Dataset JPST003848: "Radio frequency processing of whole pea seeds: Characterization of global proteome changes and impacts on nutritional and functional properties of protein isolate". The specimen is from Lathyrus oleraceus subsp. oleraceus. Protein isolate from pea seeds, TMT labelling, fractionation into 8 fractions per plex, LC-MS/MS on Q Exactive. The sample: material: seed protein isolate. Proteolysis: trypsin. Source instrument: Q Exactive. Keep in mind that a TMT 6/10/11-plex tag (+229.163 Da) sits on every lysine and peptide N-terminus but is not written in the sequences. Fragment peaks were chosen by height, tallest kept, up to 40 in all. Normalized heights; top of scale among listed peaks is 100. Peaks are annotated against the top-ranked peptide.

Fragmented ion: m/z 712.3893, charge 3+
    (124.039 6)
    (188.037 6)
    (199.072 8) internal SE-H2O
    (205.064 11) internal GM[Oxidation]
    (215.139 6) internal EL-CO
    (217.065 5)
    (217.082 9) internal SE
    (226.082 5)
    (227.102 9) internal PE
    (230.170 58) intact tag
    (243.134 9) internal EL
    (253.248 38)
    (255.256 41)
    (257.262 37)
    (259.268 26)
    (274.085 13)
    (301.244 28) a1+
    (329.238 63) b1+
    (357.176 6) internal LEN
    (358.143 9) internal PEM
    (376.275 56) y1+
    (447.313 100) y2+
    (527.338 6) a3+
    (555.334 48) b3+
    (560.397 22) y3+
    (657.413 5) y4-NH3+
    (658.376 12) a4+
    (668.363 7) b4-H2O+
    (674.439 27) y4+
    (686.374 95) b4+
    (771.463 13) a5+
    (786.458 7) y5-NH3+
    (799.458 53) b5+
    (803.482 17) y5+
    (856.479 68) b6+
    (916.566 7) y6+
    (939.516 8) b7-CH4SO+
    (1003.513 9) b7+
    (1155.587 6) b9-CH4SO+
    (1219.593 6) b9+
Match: VPEMIGM[Oxidation]SELENLAK
Confidence in the match: 0.99
Theoretical neutral mass: 2134.1420 Da; Precursor mass error: +1.9 ppm; Share of listed intensity explained: 82%; Backbone bonds with an ion: 12 of 14; Protein's organism: Pisum sativum; Order not shown by the fragments: P2-E3, S8-E9